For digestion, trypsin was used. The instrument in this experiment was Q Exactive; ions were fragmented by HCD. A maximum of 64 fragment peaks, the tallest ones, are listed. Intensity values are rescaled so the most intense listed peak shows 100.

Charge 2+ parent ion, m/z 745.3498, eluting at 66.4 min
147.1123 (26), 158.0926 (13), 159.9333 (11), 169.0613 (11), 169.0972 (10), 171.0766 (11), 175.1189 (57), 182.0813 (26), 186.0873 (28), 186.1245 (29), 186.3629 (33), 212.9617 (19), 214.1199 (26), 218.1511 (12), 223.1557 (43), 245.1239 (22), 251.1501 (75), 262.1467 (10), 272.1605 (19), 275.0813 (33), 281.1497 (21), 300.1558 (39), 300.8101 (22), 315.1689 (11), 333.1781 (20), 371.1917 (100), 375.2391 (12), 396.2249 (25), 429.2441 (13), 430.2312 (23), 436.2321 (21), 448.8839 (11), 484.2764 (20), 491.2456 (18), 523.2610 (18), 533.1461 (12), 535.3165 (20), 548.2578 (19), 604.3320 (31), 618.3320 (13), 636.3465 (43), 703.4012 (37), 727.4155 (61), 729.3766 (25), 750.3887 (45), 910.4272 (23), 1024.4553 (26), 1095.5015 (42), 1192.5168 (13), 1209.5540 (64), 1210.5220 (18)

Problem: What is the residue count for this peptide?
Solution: 13 amino acid residues.

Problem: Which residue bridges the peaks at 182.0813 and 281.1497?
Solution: Gap of 99.0684 observed, consistent with residue mass 99.0684 for valine (V).

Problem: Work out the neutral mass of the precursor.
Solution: Neutral mass = 2 × (m/z − 1.00728) = 1488.685 Da.

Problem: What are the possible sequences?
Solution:
1) HLGQSLNC[Carbamidomethyl]NANVY, 0.99

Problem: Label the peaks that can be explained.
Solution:
  182.08 y(1)
  223.16 a(2)
  251.15 b(2)
  281.15 y(2)
  315.17 internal-SLN
  436.23 b(4)
  523.26 b(5)
  548.26 b(10) 2+
  618.33 b(6)-H2O
  636.35 b(6)
  750.39 b(7)
  910.43 b(8)
  1024.46 b(9)
  1095.50 b(10)
  1192.52 b(11)-NH3
  1209.55 b(11)

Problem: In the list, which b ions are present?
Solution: b2, b4, b5, b6, b7, b8, b9, b10 and b11.

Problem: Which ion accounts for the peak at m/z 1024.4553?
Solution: The signal at m/z 1024.4553 corresponds to b(9), namely the first 9 residues (HLGQSLNCN), charge 1+.